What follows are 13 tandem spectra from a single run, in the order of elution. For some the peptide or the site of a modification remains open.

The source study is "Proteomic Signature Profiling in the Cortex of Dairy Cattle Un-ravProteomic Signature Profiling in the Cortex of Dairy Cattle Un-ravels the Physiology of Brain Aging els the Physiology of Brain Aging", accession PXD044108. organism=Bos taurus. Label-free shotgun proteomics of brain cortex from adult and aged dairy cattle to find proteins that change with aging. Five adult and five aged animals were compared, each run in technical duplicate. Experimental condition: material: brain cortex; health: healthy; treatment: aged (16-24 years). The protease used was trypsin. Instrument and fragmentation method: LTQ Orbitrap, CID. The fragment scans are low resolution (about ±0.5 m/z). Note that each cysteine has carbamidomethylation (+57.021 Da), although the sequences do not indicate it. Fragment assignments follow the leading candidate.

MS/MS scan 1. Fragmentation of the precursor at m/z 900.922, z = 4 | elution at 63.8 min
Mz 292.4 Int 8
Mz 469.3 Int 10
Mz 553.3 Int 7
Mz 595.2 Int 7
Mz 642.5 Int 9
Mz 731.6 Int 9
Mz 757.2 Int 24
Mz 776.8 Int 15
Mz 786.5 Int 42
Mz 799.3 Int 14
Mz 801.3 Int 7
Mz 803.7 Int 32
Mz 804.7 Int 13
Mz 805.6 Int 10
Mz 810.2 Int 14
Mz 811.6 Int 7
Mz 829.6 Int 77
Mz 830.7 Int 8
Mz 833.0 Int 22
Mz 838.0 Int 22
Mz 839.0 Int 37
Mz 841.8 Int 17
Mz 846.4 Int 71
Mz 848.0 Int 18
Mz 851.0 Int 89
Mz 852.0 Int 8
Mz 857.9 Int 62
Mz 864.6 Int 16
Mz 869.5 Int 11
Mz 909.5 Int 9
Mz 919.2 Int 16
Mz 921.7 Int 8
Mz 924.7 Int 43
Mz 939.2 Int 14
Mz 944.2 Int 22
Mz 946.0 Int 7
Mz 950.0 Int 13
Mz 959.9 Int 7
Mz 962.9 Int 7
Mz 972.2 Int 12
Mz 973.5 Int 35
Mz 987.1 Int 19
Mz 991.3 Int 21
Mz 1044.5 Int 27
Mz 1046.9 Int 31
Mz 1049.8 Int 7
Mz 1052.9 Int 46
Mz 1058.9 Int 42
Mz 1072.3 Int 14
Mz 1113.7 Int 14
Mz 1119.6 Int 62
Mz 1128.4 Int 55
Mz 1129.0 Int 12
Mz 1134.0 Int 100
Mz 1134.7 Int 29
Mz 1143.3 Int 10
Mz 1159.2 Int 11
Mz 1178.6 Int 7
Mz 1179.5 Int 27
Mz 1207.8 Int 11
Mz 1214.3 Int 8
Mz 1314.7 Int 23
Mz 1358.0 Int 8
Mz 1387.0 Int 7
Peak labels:
y_5-H2O	469.3
y_15++	642.5
y_9	829.6
y_9 M+1	830.7
b_18-H2O++	921.7
b_28+++	924.7
y_11	973.5
y_12	1044.5
y_33+++	1058.9
b_35+++	1119.6
y_35+++	1134.0
b_22++	1159.2
b_12-H2O	1178.6
b_12-NH3	1179.5
b_23++	1207.8
b_27++	1358.0
What it could be:
1) AEPEPTEGAEGKPEPPKDAEQEPAAASGPSTGGDAPK isolated at M+1: uncertain, 50%
2) AEPEPTEGAEGKPEPPKDAEQ[Deamidated]EPAAASGPSTGGDAPK: outside chance, 25%
The extra dalton could be deamidation or an isotope peak.

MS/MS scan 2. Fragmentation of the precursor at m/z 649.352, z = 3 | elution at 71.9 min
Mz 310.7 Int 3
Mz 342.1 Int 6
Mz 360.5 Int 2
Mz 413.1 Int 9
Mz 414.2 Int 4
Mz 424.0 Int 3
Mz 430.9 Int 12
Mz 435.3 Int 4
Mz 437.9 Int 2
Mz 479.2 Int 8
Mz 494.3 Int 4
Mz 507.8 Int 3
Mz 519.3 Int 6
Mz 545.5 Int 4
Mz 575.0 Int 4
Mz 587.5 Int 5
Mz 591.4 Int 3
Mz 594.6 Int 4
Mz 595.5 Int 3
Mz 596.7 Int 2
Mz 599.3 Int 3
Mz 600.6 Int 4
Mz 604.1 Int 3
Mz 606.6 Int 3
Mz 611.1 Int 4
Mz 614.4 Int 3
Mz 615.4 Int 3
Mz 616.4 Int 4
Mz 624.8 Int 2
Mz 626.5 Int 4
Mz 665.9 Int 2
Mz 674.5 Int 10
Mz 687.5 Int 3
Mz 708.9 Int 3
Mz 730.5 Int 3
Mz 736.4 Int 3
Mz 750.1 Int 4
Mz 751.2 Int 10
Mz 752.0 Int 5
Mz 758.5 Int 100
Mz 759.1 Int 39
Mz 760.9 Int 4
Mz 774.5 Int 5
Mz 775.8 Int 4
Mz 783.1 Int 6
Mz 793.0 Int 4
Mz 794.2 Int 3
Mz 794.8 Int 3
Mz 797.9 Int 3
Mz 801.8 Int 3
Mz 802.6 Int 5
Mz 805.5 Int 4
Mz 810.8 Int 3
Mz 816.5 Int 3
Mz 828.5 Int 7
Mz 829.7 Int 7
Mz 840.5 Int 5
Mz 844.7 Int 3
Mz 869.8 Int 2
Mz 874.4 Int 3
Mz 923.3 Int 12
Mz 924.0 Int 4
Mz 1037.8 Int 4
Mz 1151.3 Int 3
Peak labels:
b_4-H2O	413.1
b_4	430.9
y_10++	519.3
b_6	599.3
y_14++	674.5
y_16++	758.5
What it could be:
1) [Acetyl]-SETAPAAPAAAPPAEKTPVK: outside chance, 35%

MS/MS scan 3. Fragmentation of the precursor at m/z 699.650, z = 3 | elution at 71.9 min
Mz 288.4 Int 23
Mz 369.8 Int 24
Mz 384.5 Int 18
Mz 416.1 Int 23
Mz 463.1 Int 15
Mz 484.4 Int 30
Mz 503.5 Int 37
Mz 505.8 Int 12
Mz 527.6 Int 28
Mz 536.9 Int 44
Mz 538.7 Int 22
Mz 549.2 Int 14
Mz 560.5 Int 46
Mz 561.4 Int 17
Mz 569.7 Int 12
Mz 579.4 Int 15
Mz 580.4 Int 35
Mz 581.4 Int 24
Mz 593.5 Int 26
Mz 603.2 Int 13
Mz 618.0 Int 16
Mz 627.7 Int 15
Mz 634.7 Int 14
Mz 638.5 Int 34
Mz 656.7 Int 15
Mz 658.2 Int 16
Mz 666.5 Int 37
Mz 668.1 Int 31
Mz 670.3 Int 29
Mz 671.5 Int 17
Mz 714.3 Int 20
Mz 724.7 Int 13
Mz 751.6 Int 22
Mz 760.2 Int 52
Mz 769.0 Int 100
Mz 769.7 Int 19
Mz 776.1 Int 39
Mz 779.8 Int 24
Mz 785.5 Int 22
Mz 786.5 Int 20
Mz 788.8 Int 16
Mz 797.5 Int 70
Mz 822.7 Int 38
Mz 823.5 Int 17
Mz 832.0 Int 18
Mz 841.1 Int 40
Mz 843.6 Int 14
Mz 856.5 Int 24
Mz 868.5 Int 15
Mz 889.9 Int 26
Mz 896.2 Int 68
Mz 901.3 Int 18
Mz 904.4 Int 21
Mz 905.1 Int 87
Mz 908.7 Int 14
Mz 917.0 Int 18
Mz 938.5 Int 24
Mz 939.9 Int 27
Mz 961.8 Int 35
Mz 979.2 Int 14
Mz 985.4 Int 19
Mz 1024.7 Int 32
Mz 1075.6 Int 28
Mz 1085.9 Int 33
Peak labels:
y_2	288.4
y_4	503.5
b_10++	536.9
y_5	560.5
y_5 M+1	561.4
b_11++	580.4
y_12++	656.7
b_14-H2O++	760.2
b_14++	769.0
b_7	785.5
b_15++	797.5
y_7	822.7
y_7 M+1	823.5
b_16++	841.1
b_8	856.5
b_17-H2O++	896.2
b_17++	905.1
b_18++	961.8
b_9	985.4
y_9	1024.7
What it could be:
1) RGEQQDAAESSDDFGSQLR isolated at M+1: secure, 99%
Formula: C83H130N28O36 | Share of listed intensity explained: 47% | Bond coverage: 11 of 18

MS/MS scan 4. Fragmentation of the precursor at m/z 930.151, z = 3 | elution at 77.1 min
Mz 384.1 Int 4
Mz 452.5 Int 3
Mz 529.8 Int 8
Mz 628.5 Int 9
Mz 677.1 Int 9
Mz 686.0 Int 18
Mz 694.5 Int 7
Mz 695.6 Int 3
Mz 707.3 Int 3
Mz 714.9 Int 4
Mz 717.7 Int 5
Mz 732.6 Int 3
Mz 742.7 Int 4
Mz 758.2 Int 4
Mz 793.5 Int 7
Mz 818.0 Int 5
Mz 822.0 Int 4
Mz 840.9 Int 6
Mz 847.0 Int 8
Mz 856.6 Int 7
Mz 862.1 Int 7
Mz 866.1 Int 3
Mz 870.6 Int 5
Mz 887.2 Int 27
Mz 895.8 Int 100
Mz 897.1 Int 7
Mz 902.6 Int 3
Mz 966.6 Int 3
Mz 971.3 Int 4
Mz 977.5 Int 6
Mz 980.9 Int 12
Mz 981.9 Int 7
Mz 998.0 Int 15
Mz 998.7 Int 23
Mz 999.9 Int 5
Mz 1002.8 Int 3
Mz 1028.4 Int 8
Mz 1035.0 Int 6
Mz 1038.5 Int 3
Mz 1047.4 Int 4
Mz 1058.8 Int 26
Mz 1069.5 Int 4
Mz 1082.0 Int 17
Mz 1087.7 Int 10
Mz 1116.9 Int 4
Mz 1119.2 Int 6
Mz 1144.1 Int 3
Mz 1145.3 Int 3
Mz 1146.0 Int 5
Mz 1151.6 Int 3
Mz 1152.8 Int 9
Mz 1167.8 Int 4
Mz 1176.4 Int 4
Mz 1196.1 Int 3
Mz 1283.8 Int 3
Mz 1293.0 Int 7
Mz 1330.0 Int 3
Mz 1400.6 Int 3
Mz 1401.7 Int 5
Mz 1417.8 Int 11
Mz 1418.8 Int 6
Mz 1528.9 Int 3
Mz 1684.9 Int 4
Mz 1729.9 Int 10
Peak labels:
y_14-H2O++	628.5
y_15-H2O++	677.1
y_15++	686.0
y_7	694.5
y_7 M+1	695.6
b_14++	758.2
y_8	793.5
b_16++	822.0
y_18++	847.0
b_17-H2O++	856.6
b_8	870.6
y_19++	895.8
b_20++	998.0
b_9	998.7
b_9 M+1	999.9
y_11	1058.8
y_22++	1087.7
b_13	1417.8
b_13 M+1	1418.8
b_17	1729.9
What it could be:
1) GATQQQQQQPPPQPGASPPAVPQAPGPK isolated at M+1: probable, 90%
Formula: C121H191N37O39 | Share of listed intensity explained: 54% | Bond coverage: 10 of 27

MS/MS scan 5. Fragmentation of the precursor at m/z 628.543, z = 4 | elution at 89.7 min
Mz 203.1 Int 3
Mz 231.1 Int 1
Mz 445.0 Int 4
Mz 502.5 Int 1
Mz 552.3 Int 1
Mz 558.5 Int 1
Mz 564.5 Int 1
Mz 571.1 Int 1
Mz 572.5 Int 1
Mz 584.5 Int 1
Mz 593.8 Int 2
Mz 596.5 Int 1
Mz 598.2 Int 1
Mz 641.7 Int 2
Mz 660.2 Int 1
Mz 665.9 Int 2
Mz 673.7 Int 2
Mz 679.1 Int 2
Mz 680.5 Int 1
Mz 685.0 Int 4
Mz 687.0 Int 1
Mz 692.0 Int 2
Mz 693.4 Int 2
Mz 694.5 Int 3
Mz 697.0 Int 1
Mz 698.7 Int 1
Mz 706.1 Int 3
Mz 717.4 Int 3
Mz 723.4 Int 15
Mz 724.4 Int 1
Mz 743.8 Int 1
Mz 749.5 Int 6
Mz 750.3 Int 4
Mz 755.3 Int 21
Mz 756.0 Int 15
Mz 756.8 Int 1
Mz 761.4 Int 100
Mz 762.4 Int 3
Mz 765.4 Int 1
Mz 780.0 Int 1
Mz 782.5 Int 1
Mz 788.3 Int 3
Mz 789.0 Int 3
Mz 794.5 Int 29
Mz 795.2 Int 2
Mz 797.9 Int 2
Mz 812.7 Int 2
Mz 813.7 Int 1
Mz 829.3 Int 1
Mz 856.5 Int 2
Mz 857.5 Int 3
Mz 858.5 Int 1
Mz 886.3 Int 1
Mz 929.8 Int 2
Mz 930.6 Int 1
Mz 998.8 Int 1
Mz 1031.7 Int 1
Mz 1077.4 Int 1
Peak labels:
a_2	203.1
y_11++	641.7
b_7-NH3 or y_19+++	723.4
y_13++	756.0
y_20+++	761.4
y_21+++	794.5
y_14++	812.7
What it could be:
1) MVNNGHSFNVEYDDSQ[Deamidated]DKAVLK: outside chance, 30%
2) MVNNGHSFN[Deamidated]VEYDDSQDKAVLK: outside chance, 30%
3) MVNN[Deamidated]GHSFNVEYDDSQDKAVLK: outside chance, 25%
4) MVN[Deamidated]NGHSFNVEYDDSQDKAVLK: outside chance, 5%
Localization is not certain.

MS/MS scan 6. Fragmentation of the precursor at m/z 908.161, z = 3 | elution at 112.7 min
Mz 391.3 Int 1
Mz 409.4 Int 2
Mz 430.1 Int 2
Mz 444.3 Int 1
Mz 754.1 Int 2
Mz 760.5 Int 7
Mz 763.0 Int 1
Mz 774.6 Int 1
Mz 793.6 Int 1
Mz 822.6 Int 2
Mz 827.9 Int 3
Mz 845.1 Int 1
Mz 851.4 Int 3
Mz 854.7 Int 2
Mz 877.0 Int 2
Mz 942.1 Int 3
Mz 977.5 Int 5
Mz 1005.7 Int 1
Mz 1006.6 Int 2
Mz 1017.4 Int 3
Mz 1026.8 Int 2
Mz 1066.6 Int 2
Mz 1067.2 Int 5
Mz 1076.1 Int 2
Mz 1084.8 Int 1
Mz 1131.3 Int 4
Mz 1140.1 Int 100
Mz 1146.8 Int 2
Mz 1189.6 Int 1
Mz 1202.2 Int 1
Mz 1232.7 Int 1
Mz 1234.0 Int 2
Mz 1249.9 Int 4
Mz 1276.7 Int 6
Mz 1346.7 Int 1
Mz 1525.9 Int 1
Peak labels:
y_4	430.1
b_5	444.3
y_15++	827.9
y_24+++	851.4
y_18++	977.5
y_19++	1026.8
y_10-H2O	1066.6
y_21++	1140.1
What it could be:
1) GLSSVPEVAEVEPSKKAEPELDLAVK isolated at M+1: probable, 90%
Formula: C120H201N29O42 | Share of listed intensity explained: 65% | Bond coverage: 6 of 25

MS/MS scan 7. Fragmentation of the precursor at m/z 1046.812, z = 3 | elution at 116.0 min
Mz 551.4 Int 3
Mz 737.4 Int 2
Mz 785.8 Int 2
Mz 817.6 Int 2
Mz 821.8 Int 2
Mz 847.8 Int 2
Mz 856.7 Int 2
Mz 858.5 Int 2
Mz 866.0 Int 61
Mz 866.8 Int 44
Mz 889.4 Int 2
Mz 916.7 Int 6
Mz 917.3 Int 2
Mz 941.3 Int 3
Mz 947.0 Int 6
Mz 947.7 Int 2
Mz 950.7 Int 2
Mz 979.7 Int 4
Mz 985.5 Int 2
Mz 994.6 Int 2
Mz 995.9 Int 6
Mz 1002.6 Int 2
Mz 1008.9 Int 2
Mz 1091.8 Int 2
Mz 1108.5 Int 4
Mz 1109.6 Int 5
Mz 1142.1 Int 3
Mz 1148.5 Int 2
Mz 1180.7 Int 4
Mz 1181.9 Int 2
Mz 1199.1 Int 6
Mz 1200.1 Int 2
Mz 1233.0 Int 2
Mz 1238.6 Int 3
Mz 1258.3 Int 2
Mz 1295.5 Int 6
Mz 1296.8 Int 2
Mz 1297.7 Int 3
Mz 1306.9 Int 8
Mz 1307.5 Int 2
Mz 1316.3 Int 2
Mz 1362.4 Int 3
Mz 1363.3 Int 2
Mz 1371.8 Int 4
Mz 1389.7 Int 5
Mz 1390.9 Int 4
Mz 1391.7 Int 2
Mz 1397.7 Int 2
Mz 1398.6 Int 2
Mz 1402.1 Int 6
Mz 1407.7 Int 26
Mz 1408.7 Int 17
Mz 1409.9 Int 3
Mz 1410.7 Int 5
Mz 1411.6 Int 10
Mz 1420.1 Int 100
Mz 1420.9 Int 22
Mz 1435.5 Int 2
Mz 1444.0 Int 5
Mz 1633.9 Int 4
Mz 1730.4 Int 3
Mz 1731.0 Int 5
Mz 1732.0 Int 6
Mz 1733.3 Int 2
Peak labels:
b_16++	866.0
y_16++	917.3
b_9	985.5
y_8	994.6
y_9	1109.6
b_10	1148.5
y_10	1180.7
y_21++	1199.1
y_23++	1307.5
b_13-H2O	1389.7
b_13-H2O M+1	1390.9
b_13	1407.7
y_25-H2O++ or y_25-NH3++	1411.6
y_25++	1420.1
b_16	1731.0
What it could be:
1) NGQPESEDKYGTTPPQ[Deamidated]LDADSSYFLYSK: favoured, 70%
2) NGQPESEDKYGTTPPQLDADSSYFLYSK isolated at M+1: outside chance, 5%
The extra dalton could be deamidation or an isotope peak.

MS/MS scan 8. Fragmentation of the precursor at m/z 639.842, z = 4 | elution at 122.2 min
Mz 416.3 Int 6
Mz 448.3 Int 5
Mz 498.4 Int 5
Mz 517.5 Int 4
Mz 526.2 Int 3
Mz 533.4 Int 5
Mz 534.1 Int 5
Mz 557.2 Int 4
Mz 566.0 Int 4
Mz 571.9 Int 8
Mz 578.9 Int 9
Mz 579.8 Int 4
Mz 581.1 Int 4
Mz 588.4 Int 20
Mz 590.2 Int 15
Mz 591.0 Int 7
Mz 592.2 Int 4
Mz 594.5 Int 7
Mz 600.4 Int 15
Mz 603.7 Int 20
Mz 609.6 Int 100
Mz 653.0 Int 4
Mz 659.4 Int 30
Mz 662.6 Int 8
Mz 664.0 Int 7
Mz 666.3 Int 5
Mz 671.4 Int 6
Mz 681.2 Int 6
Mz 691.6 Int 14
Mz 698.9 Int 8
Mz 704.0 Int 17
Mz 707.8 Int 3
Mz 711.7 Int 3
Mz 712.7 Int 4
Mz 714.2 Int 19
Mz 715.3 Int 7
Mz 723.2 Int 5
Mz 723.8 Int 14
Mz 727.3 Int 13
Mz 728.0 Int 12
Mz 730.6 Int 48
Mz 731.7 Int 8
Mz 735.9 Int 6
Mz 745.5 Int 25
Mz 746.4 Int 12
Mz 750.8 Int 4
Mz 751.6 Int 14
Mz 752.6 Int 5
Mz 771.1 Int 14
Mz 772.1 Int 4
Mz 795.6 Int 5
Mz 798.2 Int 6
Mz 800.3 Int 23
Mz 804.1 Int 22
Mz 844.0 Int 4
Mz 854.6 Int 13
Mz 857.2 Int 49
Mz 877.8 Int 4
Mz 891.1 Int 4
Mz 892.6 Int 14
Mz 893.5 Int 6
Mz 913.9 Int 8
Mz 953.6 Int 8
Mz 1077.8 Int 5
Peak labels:
y_4	416.3
y_13++	571.9
y_6	588.4
b_19+++	609.6
y_7	659.4
y_8	730.6
y_8 M+1	731.7
b_17++	800.3
b_18++	857.2
b_9	953.6
What it could be:
1) TKEQ[Deamidated]ASHLGGAVFSGAGNIAAATGLVK: uncertain, 40%
2) TKEQASHLGGAVFSGAGN[Deamidated]IAAATGLVK: outside chance, 30%
3) TKEQASHLGGAVFSGAGNIAAATGLVK isolated at M+1: outside chance, 5%

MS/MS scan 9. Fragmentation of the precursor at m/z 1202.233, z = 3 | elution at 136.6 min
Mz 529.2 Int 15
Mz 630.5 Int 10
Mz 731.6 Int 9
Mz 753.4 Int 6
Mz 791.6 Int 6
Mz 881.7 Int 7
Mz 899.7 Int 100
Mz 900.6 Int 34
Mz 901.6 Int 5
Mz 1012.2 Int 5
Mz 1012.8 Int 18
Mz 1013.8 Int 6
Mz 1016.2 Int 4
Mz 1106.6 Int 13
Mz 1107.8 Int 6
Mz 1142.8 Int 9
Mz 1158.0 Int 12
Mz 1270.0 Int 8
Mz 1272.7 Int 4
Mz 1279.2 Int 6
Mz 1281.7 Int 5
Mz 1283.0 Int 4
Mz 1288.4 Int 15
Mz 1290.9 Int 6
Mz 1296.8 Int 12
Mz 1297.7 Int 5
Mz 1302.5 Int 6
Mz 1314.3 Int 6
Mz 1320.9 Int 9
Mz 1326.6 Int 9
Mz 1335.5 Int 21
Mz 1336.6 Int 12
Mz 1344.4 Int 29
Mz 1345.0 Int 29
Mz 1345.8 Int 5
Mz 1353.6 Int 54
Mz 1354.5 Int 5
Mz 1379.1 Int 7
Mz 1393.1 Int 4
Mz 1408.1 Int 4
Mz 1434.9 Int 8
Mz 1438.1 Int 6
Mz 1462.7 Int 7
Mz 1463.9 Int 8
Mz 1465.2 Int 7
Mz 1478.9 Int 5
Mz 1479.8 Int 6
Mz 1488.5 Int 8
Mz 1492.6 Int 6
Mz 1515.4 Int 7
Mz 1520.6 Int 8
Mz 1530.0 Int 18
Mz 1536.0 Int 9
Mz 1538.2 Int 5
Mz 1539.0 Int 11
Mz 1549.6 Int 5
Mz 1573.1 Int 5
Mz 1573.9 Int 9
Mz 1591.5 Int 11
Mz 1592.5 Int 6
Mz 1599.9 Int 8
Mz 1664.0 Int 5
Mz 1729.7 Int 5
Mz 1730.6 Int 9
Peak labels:
y_5	529.2
y_6	630.5
y_7	731.6
b_8	791.6
y_9-H2O	881.7
y_9	899.7
y_9 M+1	900.6
y_10	1012.8
y_10 M+1	1013.8
b_11	1106.6
b_11 M+1	1107.8
b_23++ or y_11-H2O	1158.0
y_12-H2O	1272.7
b_25-H2O++	1288.4
y_12	1290.9
b_13	1320.9
b_26++	1353.6
b_28++	1438.1
b_29++	1488.5
b_30-H2O++	1530.0
b_30++	1539.0
y_15-H2O	1573.9
What it could be:
1) GHDLSPLASDILTN[Deamidated]TSGSMDEGDDYLPATTPAVDK: uncertain, 40%
2) GHDLSPLASDILTNTSGSMDEGDDYLPATTPAVDK isolated at M+1: outside chance, 30%
The extra dalton could be deamidation or an isotope peak.

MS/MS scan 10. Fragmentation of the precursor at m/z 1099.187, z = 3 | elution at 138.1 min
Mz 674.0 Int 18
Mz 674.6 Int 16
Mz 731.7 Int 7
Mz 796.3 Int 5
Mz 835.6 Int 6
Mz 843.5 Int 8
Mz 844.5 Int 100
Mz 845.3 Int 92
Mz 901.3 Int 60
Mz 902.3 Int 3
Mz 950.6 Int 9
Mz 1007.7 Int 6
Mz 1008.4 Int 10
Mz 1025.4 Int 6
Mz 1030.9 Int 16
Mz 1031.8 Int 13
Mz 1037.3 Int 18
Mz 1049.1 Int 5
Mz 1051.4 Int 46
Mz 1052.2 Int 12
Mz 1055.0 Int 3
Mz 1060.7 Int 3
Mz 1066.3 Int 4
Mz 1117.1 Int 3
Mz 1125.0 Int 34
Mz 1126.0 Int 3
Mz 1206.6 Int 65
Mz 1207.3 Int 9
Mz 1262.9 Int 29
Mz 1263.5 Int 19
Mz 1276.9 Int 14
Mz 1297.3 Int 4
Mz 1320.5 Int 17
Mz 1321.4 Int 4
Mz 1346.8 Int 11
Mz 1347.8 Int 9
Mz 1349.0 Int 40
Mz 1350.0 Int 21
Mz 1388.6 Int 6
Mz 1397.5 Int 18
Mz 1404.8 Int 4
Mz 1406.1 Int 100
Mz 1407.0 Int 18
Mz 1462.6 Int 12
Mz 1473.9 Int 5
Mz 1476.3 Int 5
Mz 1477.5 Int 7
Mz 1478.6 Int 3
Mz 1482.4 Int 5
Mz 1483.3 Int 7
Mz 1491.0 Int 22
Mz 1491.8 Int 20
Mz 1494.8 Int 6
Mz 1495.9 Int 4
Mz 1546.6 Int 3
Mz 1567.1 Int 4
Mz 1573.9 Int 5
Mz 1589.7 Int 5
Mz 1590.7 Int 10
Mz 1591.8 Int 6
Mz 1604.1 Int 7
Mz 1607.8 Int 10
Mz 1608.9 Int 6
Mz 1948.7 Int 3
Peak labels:
y_10++	674.0
y_13++ or b_16-H2O++	844.5
y_6	845.3
y_14++	901.3
y_15++	950.6
y_16++	1008.4
y_26+++	1037.3
y_17++	1051.4
y_27+++	1066.3
y_18++	1125.0
y_19++	1206.6
y_20++	1262.9
y_21++	1320.5
y_10	1346.8
y_10 M+1	1347.8
y_22++	1349.0
y_23-H2O++ or y_23-NH3++	1397.5
y_23++	1406.1
y_24++	1462.6
y_25++	1491.0
y_27-H2O++	1589.7
y_12	1590.7
What it could be:
1) VSQGLNGDLYFSN[Deamidated]VLPEDTREDYICYAR: favoured, 70%

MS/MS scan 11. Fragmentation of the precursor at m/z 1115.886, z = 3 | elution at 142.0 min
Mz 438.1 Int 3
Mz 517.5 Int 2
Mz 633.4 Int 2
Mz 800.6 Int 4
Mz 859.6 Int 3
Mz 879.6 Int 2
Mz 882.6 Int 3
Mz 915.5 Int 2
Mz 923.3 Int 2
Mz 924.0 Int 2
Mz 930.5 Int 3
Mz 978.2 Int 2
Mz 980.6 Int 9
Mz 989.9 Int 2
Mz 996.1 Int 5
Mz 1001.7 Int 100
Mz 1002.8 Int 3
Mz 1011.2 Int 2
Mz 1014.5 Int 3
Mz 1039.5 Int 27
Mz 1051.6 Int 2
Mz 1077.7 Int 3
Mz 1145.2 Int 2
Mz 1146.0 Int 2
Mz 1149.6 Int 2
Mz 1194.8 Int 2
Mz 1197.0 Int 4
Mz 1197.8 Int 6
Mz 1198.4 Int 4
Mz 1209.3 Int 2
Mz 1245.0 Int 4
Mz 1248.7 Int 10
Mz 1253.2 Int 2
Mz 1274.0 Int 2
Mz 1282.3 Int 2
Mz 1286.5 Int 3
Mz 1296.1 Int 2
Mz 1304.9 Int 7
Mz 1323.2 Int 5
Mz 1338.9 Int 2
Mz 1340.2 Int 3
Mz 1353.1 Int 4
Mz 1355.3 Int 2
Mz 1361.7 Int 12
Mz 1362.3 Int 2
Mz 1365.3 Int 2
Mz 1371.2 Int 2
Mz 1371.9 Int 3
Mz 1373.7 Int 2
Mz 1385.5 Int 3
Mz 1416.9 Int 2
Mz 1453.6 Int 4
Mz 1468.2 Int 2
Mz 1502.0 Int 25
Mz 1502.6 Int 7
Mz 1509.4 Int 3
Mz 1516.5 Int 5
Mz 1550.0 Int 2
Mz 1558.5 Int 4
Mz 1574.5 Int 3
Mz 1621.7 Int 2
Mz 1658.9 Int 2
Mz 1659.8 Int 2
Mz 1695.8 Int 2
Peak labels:
y_7	800.6
y_8	915.5
b_19++	1051.6
y_21++	1198.4
y_22++	1248.7
b_24++	1323.2
y_24++	1361.7
y_13	1416.9
y_28++	1574.5
y_15	1658.9
y_15 M+1	1659.8
What it could be:
1) TPDPNVLLTPQ[Deamidated]EEDHLEGDTEVDVIAEQLK: favoured, 80%

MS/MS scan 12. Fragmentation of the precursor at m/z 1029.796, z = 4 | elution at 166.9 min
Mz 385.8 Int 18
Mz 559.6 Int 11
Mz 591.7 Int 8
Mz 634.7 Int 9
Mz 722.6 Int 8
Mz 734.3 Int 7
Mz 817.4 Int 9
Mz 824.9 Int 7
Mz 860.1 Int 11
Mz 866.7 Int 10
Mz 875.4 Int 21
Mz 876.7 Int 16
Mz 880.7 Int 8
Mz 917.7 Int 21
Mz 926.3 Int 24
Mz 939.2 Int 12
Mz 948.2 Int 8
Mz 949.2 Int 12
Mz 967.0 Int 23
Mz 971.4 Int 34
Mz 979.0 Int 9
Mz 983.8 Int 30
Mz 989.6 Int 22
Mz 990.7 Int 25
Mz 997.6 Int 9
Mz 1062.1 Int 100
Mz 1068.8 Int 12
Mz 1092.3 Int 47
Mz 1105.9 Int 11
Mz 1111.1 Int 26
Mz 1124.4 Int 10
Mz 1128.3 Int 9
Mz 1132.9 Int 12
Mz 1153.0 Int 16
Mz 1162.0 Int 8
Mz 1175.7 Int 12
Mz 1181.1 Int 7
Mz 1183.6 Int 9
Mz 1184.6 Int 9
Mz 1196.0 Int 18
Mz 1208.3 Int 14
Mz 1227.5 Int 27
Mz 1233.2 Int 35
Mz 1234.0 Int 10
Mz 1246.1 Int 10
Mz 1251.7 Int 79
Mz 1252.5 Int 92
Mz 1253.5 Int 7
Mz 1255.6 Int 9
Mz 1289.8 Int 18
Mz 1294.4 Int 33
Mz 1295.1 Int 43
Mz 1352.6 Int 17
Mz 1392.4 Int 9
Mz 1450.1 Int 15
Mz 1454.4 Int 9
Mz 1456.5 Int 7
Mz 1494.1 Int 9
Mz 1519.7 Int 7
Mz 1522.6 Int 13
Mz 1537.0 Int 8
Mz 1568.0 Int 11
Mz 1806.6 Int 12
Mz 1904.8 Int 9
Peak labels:
b_13++	634.7
y_16++	875.4
b_19++	948.2
y_9	983.8
y_18++	990.7
b_20++	997.6
b_22++	1068.8
y_32+++	1092.3
y_21++	1111.1
b_23++	1132.9
b_24++	1183.6
y_23++	1233.2
y_37+++	1251.7
y_24++	1289.8
y_38+++	1294.4
b_16-H2O	1519.7
What it could be:
1) SFQGPVLIGSSHGGVNIEDVAAETPEAIVKEPIDIVEGIK isolated at M+1: probable, 85%
Formula: C183H296N46O61 | Share of listed intensity explained: 32% | Bond coverage: 12 of 39

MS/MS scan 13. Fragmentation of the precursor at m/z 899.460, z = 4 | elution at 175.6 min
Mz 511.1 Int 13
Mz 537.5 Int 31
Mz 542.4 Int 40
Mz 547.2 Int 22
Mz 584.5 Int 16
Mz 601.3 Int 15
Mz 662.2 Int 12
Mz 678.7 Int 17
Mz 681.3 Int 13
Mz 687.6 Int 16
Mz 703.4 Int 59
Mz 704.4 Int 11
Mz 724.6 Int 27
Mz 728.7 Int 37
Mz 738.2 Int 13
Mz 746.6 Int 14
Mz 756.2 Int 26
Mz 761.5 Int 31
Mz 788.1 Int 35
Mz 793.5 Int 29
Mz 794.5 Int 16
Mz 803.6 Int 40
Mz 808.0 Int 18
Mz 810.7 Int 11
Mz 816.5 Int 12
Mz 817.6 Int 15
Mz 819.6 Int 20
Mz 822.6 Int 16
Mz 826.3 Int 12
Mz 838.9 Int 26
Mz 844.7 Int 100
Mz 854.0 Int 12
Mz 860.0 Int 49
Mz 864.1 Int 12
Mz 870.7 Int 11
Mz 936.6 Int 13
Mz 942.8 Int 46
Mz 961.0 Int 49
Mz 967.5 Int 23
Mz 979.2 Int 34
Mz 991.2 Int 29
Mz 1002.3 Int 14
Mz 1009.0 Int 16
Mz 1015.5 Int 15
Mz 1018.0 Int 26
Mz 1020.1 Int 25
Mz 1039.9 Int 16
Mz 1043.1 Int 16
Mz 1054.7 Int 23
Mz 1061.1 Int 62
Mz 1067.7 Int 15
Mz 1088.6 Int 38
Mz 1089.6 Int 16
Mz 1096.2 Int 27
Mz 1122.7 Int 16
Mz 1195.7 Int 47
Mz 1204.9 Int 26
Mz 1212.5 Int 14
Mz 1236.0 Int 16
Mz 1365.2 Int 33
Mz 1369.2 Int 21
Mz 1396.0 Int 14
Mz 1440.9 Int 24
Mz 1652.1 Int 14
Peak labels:
y_9++	542.4
b_6-NH3	601.3
b_8	746.6
y_21+++	803.6
b_16-H2O++	810.7
b_16++	819.6
y_29+++	1054.7
y_18++	1061.1
y_21++	1204.9
What it could be:
1) FQSAAIGALQEASEAYLVGLFEDTN[Deamidated]LCAIHAKR: outside chance, 35%
2) FQSAAIGALQEASEAYLVGLFEDTNLCAIHAKR isolated at M+1: outside chance, 20%
The extra dalton could be deamidation or an isotope peak.